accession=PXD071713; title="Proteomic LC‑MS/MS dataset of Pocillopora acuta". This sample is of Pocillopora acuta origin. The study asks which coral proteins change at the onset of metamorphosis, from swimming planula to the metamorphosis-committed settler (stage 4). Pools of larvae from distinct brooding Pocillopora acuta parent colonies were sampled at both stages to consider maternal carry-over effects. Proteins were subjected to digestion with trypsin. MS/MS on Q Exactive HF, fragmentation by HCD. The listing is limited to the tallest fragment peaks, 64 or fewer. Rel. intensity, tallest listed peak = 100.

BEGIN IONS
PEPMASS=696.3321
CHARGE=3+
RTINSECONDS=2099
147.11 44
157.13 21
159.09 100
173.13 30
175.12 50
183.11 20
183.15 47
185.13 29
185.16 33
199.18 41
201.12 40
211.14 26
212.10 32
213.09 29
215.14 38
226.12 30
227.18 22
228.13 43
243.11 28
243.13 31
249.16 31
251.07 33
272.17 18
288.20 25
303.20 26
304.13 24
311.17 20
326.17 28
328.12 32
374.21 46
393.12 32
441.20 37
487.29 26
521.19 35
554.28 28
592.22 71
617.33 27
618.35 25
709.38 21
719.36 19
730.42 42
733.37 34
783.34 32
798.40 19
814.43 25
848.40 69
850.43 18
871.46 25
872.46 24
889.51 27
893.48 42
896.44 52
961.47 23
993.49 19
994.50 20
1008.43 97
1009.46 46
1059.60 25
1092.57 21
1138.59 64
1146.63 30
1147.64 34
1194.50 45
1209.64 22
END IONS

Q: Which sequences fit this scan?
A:
- DKPIYIYWC(cam)DDDTVGVK	0.99

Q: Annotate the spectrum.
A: 147.11 = y_1, 303.20 = y_3, 618.35 = y_6, 733.37 = y_7, 848.40 = y_8, 1008.43 = y_9, 1194.50 = y_10, 617.33 = b_5, 730.42 = b_6, 893.48 = b_7, 226.12 = b_2-H2O, 374.21 = int. PIY, 487.29 = int. PIYI, 159.09 = Imm-W